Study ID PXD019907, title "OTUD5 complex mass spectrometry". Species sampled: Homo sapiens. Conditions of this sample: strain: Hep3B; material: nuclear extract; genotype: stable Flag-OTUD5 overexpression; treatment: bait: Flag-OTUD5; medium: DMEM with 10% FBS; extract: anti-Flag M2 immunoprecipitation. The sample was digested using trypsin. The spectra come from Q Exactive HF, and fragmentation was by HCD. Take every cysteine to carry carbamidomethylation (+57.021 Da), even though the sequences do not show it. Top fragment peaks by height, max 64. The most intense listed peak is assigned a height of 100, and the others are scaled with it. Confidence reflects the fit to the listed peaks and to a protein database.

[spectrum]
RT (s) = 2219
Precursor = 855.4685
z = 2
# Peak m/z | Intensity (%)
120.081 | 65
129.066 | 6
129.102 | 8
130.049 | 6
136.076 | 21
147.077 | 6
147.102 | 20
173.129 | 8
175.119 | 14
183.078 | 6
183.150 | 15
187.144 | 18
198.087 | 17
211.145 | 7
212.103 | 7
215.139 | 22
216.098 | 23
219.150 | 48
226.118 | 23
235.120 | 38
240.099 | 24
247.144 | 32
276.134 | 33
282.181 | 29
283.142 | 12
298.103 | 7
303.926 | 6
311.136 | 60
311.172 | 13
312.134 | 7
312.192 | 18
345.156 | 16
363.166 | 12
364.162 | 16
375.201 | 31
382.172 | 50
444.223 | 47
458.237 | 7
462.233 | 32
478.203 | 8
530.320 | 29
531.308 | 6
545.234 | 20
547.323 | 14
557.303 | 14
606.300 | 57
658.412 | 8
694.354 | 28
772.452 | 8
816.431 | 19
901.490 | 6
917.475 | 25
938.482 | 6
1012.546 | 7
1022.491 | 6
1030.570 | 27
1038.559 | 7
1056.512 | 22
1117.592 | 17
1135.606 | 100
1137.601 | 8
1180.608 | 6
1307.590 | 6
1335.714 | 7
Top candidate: VFQSLPHENKPLTLS
Certainty: firm, 99%
Modified residues: none
Elemental formula: C78H124N20O23
Calculated monoisotopic mass: 1708.9148 Da
Bond coverage: 9 of 14
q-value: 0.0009
Protein: Cystatin-B (CSTB, P04080)
Protein positions: 69-83
Protein's organism: Homo sapiens
Measured neutral mass: 1708.922 Da
Peptide ends: one end was not made by the enzyme
Marked peaks: 530.32 y5, 658.41 y6, 772.45 y7, 901.49 y8, 1038.56 y9, 1135.61 y10, 1335.71 y12, 247.14 b2, 375.20 b3, 462.23 b4, 938.48 b8, 1180.61 b10, 1117.59 y10-H2O, 444.22 b4-H2O, 557.30 b5-H2O, 219.15 a2, 312.19 internal-PLT, 345.16 internal-FQS-H2O, 363.17 internal-FQS, 364.16 internal-PHE, 478.20 internal-PHEN, 606.30 internal-PHENK, 120.08 immonium F